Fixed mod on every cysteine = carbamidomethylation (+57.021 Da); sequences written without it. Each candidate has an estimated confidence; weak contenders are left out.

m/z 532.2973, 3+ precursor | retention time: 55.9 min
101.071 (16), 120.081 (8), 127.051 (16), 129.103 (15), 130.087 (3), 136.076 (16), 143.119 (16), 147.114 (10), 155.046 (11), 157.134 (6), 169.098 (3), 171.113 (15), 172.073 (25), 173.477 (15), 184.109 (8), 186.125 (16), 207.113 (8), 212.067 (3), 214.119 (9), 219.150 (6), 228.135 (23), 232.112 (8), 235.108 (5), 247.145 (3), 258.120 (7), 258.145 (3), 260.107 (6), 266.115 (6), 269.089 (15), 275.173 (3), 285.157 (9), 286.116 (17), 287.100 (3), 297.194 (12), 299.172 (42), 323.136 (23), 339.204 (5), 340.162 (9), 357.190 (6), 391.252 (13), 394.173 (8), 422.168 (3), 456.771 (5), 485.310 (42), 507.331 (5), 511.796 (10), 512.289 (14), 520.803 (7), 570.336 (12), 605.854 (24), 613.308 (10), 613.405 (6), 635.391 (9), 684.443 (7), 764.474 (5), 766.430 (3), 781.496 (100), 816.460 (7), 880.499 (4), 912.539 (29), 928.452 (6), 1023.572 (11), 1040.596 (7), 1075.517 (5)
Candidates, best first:
- GNNVAVQMPAKPLQK [confident, 99%]
Modifications: none; Chemical formula: C69H119N21O20S; Error: +2.5 ppm; Explained intensity: 75%; Cleavages seen: 12 of 14; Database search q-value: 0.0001; Protein: Large ribosomal subunit protein bL25 (rplY, Q72BR0); Protein positions: 38-52; Taxon: Nitratidesulfovibrio vulgaris; Neutral mass: 1593.870 Da
Matched peaks: 781.50 y7, 299.17 internal AVQ, 485.31 y4, 912.54 y8, 172.07 b2, 605.85 y11++, 228.14 internal VQ, 286.12 b3, 143.12 internal VA-CO, 186.13 internal NV-CO, 101.07 imm. Q, 171.11 internal VA, 129.10 y1-H2O, 269.09 b3-NH3, 512.29 y9-NH3++, 391.25 y7++, 570.34 y10++, 297.19 internal PAK, 155.05 b2-NH3, 1023.57 y9-NH3, 147.11 y1, 285.16 internal NVA, 214.12 internal NV, 635.39 internal PAKPLQ, 232.11 internal QM-CO, 684.44 y6, 520.80 y9++, 1040.60 y9, 258.12 a3, 260.11 internal QM, 613.41 y5, 764.47 y7-NH3, 339.20 internal PLQ, 507.33 internal PAKPL, 456.77 y8++, 275.17 y2, 130.09 y1-NH3, 169.10 internal PA, 258.15 y2-NH3

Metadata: Sample: Nitratidesulfovibrio vulgaris str. Hildenborough. Recorded for this sample: strain: Hildenborough DSM 644; material: whole cell pellet; treatment: no sulfamethoxazole; dose: 0 µM; medium: hydrogen, acetate, sulfate; time: day 31, late stationary phase; extract: tryptic digest of crude extract. Enzyme: trypsin. Acquired on Orbitrap Fusion with HCD.